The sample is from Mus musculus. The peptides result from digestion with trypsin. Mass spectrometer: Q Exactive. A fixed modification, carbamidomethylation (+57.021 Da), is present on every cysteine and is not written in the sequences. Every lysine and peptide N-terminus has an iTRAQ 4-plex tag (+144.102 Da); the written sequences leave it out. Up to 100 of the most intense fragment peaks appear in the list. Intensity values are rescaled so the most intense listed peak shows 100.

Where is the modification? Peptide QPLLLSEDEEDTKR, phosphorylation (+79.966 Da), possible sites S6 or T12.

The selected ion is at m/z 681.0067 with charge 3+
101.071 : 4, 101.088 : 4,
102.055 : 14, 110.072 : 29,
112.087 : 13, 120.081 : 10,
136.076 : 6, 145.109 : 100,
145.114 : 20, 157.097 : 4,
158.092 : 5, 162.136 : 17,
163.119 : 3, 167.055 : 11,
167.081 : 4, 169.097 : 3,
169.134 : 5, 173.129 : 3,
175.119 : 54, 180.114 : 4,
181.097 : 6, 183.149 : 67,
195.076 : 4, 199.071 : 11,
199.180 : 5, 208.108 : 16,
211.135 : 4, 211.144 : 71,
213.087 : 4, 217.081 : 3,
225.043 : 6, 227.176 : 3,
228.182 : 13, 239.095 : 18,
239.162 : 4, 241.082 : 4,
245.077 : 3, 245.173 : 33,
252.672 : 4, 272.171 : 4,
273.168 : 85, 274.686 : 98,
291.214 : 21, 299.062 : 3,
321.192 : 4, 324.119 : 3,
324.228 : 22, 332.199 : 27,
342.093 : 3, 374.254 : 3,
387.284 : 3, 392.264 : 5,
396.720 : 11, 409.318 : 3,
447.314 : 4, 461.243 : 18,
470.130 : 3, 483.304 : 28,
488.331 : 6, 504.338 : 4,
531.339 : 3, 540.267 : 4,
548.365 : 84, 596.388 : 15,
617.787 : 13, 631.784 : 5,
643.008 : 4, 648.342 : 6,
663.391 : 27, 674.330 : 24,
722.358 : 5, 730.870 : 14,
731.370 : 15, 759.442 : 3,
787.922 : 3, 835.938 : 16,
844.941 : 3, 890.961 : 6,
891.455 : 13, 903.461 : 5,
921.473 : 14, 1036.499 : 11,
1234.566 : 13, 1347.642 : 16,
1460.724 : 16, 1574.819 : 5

What is seen for y_3++ at 274.686, y_4++ at 332.199 and y_3 at 548.365 fits S6 and does not fit T12. S6 carries the modification: QPLLLS[Phospho]EDEEDTKR.

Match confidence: high, 99%
Peak identities: imm Q 101.071, imm E 102.055, imm R-NH3 112.087, cleaved tag 145.109, y_1-NH3 158.092, y_1 175.119, int PL-CO 183.149, int DT-H2O 199.071, int LL-CO 199.180, int PL 211.144, int DT 217.081, int LL 227.176, int ED 245.077, a_1 245.173, b_1 273.168, y_3++ 274.686, int PLL 324.228, y_4++ 332.199, int TK 374.254, y_5++ 396.720, y_2 447.314, y_6++ 461.243, b_3 483.304, y_3-NH3 531.339, y_3 548.365, b_4 596.388, y_9-H3PO4++ 617.787, precursor-H3PO4+++ 648.342, y_4 663.391, y_10-H3PO4++ 674.330, y_11-H3PO4++ 730.870, y_11-H3PO4++ isotope 731.370, y_13-H3PO4++ 835.938, y_6-H2O 903.461, y_6 921.473, y_7 1036.499, y_9-H3PO4 1234.566, y_10-H3PO4 1347.642, y_11-H3PO4 1460.724